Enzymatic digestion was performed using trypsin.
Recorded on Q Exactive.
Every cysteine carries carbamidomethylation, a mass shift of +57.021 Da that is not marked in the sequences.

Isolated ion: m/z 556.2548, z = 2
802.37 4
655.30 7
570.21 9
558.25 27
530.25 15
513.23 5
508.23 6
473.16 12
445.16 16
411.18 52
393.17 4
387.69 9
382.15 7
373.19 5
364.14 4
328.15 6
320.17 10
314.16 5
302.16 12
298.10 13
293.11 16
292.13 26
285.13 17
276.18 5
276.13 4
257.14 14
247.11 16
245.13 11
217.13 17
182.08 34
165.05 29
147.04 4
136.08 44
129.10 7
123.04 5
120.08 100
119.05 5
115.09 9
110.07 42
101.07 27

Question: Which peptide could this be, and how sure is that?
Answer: LCHFPFQY
Confidence: 98%
Not ruled out: n/a

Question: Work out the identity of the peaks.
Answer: 101.07 -> imm Q; 110.07 -> imm H; 120.08 -> imm F; 136.08 -> imm Y; 182.08 -> y1; 217.13 -> internal FP-CO; 245.13 -> internal FP; 257.14 -> internal HF-CO; 276.13 -> internal FQ; 285.13 -> internal HF; 292.13 -> y2-H2O; 293.11 -> y2-NH3; 298.10 -> internal CH; 328.15 -> b5^2+; 373.19 -> internal PFQ; 393.17 -> b3-H2O; 411.18 -> b3; 445.16 -> internal CHF; 530.25 -> a4; 558.25 -> b4; 655.30 -> b5; 802.37 -> b6

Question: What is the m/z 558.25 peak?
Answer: m/z 558.25 is b4: the first 4 residues (LCHF), charge 1+.